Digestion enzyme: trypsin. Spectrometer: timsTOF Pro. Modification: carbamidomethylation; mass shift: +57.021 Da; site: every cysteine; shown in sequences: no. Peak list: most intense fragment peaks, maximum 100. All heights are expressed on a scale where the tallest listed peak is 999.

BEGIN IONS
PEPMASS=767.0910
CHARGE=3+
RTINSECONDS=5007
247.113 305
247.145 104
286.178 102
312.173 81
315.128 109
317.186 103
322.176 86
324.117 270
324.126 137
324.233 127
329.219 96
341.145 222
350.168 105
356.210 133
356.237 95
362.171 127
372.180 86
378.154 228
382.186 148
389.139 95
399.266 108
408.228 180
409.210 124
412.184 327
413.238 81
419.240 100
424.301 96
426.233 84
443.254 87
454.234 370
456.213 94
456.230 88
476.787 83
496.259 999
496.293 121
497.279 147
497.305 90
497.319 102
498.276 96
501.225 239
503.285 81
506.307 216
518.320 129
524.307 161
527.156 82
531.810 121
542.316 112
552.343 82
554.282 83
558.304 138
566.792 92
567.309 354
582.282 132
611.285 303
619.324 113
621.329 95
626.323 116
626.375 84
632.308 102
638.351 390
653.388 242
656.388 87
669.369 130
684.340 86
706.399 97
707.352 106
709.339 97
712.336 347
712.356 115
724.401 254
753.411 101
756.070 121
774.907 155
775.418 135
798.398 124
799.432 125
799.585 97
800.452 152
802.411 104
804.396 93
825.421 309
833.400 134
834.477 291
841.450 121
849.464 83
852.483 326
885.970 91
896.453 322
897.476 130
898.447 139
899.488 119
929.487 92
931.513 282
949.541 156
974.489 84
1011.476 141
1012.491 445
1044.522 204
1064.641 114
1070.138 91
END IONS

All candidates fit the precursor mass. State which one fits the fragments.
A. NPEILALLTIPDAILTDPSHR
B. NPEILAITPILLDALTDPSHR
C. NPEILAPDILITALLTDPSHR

B = NPEILAITPILLDALTDPSHR.

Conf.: 99%
Peak assignments: y2 at 312.173, b3-NH3 at 324.117, b3 at 341.145, y3-NH3 at 382.186, int LLDA at 413.238, a4 at 426.233, b4 at 454.234, y4 at 496.259, int PEILA at 524.307, y10-NH3²⁺ at 554.282, b5 at 567.309, y5 at 611.285, y11²⁺ at 619.324, b6-NH3 at 621.329, b6 at 638.351, y6 at 712.336, y13²⁺ at 724.401, y14²⁺ at 774.907, y7 at 825.421, b8-H2O at 834.477, b8 at 852.483, y8 at 896.453, b9-H2O at 931.513, b9 at 949.541, y9 at 1011.476